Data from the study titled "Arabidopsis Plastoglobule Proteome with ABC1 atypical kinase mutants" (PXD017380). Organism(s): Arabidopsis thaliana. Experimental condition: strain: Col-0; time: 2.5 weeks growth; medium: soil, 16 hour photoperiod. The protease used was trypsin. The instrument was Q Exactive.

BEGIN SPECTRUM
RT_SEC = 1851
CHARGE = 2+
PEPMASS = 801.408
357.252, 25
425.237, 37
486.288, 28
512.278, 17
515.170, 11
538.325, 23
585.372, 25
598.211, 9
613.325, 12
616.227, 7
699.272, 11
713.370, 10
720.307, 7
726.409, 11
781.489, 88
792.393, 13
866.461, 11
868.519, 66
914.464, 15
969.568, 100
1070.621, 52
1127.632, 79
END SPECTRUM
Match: ASSDNGTTSPVVEIPK
ID confidence: almost certain
Not ruled out: nothing close
PTMs: none
Chemical formula: C67H112N18O27
Theoretical neutral mass: 1600.7944 Da
Share of listed intensity explained: 80%
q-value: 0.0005
From protein: Light-harvesting complex-like protein 3 isotype 2, chloroplastic (LIL3.2, Q6NKS4)
Position in protein: 43-58
Observed mass: 1600.801 Da
Stretches of unproven order: A1-N5, P10-V11, I14-K16
Peaks accounted for: 357.252: y3, 486.288: y4, 515.170: b6-17, 538.325: int PVVEI, 585.372: y5, 616.227: b7-17, 713.370: y14-18^2, 781.489: y7, 792.393: parent-18^2, 868.519: y8, 969.568: y9, 1070.621: y10, 1127.632: y11